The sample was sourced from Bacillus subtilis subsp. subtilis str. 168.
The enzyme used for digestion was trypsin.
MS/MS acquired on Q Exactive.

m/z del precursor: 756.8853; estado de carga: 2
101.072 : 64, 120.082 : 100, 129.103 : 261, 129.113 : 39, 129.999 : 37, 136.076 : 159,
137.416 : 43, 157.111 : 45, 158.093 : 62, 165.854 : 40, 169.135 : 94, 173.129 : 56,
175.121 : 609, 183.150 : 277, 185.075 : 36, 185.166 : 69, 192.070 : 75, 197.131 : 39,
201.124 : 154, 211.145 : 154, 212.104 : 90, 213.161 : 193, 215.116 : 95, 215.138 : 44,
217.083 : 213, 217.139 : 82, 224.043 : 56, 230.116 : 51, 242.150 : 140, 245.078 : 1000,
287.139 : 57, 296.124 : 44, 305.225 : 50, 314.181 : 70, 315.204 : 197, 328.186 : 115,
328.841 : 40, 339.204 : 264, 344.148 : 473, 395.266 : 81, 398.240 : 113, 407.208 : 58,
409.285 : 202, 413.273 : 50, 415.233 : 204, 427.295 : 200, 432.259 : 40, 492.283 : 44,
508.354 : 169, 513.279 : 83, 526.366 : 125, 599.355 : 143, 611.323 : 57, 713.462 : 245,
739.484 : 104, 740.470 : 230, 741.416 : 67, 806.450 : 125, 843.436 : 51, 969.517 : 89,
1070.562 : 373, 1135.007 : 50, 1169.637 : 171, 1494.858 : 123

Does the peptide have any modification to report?
Modifications to report: none.

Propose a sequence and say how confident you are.
#1 DEVVTYTVNTMLK (99%)

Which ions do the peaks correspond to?
492.283 y4; 806.450 y7 +TVN; 969.517 y8 +Y; 1070.562 y9 +T; 1169.637 y10 +V; 245.078 b2 +DE; 344.148 b3 +V; 129.103 y1-H2O; 217.083 a2; 136.076 immonium Y

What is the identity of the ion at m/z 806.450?
m/z 806.450 is y7: the last 7 residues (TVNTMLK), charge 1+.

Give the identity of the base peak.
The annotation at m/z 245.078 is b2, which stands for the first 2 residues (DE), charge 1+.